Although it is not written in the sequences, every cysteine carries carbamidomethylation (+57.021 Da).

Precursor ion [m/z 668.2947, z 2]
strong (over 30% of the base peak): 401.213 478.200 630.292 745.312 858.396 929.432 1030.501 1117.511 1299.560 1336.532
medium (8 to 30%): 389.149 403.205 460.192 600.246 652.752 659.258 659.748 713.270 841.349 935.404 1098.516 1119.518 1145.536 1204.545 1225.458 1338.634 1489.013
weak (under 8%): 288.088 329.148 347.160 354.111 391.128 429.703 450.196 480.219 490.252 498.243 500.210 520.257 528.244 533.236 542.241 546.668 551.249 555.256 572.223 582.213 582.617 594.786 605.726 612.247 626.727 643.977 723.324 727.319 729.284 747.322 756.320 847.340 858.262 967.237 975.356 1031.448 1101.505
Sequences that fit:
1) MSSTALDNDPER (confidence 99%)
Mods: none
Chemical formula: C52H86N16O23S
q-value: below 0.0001
Species: Flavobacterium johnsoniae
Order taken from the database: S3-T4, N8-D9, P10-R12
What each peak is: 401.213 y3, 630.292 y5, 745.312 y6, 858.396 y7, 429.703 y7(2+), 929.432 y8, 1117.511 y10, 1204.545 y11, 478.200 b5, 389.149 b4-18, 460.192 b5-18

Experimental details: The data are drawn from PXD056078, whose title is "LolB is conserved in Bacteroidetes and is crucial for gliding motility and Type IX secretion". Derived from Flavobacterium johnsoniae. Proteins were digested with trypsin. Mass spectrometer: timsTOF Pro.